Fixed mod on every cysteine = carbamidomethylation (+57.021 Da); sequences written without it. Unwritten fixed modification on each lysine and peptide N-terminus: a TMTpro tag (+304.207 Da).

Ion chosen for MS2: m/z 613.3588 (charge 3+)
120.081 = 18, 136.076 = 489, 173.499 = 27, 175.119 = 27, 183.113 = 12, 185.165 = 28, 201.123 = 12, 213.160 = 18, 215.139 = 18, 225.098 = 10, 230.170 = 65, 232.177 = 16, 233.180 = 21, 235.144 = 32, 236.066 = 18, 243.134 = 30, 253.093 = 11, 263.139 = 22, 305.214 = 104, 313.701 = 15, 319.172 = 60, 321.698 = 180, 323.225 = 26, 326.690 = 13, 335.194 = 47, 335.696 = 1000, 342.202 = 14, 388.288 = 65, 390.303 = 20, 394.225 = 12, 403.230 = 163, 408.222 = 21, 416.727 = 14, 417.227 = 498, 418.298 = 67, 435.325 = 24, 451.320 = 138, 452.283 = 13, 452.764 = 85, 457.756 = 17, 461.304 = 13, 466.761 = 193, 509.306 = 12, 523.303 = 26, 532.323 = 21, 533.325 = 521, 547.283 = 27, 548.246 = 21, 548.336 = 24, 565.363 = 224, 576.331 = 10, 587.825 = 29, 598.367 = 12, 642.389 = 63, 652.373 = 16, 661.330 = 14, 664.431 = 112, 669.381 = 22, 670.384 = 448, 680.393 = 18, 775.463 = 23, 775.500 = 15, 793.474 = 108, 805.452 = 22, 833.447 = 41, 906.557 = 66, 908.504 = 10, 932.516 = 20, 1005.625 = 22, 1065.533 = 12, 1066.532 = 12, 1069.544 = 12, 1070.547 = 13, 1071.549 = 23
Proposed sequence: IDHYVIEVNK
Certainty: firm, 99%
Mods: only the fixed ones
Calculated mass: 1837.0595 Da
Matched intensity: 79%
Source protein: Rabenosyn, RAB effector (Rbsn, D3ZL11)
Order not shown by the fragments: none
Fragment annotation: 335.696 (b3^2+) | 533.325 (b2) | 417.227 (b4^2+) | 136.076 (imm Y) | 670.384 (b3) | 565.363 (y2) | 466.761 (b5^2+) | 451.320 (y1) | 664.431 (y3) | 793.474 (y4) | 305.214 (intact tag) | 418.298 (b1) | 906.557 (y5) | 642.389 (a3) | 833.447 (b4) | 235.144 (internal YV-CO) | 243.134 (internal IE) | 587.825 (b7^2+) | 185.165 (internal VI-CO) | 523.303 (b6^2+) | 548.336 (y2-NH3) | 775.463 (y4-H2O) | 805.452 (a4) | 263.139 (internal YV) | 1005.625 (y6) | 408.222 (b4-H2O^2+) | 390.303 (a1) | 932.516 (b5) | 213.160 (internal VI) | 215.139 (internal IE-CO) | 457.756 (b5-H2O^2+) | 652.373 (b3-H2O) | 342.202 (internal VIE) | 326.690 (b3-H2O^2+) | 253.093 (internal DH) | 576.331 (y7-NH3^2+) | 225.098 (internal DH-CO)

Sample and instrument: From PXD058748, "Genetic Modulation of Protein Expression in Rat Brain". The sample material stems from Rattus norvegicus. Recorded for this sample: material: whole brain. The protein sample was treated with trypsin for digestion. MS2 spectra: HCD, acquired on Orbitrap Fusion.